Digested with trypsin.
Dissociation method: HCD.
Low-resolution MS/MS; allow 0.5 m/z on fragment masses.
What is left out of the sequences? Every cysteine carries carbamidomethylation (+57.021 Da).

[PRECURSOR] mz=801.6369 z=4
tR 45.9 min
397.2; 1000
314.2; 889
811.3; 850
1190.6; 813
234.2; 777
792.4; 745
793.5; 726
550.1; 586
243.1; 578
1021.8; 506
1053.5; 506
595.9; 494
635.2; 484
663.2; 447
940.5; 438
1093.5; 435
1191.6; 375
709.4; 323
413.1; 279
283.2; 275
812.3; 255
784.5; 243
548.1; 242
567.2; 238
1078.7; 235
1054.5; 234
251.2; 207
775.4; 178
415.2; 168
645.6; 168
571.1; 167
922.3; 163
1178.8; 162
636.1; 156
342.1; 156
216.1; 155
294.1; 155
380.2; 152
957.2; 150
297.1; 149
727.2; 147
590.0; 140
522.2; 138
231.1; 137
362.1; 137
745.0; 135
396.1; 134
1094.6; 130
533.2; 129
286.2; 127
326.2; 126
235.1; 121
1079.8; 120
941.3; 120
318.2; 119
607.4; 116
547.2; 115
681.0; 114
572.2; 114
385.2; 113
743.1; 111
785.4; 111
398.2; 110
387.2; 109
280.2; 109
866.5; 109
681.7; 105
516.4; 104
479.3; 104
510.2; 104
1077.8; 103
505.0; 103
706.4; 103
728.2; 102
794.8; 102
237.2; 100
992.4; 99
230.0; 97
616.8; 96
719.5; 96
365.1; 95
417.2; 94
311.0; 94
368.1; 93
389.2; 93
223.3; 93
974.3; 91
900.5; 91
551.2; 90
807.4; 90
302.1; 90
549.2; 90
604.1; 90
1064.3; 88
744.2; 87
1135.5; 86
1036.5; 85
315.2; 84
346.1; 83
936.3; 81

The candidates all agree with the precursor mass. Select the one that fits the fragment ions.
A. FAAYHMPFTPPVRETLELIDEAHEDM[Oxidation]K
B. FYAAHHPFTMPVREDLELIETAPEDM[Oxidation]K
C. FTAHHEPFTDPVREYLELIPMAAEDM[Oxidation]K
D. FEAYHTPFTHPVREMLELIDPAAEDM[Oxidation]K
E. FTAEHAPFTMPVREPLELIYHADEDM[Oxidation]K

B fits best. Ion matches (b and y): 6 for A, 19 for B, 5 for C, 10 for D and 10 for E.

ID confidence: 0.99
Matched peaks:
y20++ 1190.6
b17++ 1021.8
y5 635.2
b6-H2O 709.4
a2 283.2
y5 isotope 636.1
y2 294.1
b16++ 957.2
b6 727.2
y6 706.4
b2 311.0
b15++ 900.5
y7 807.4
y8 936.3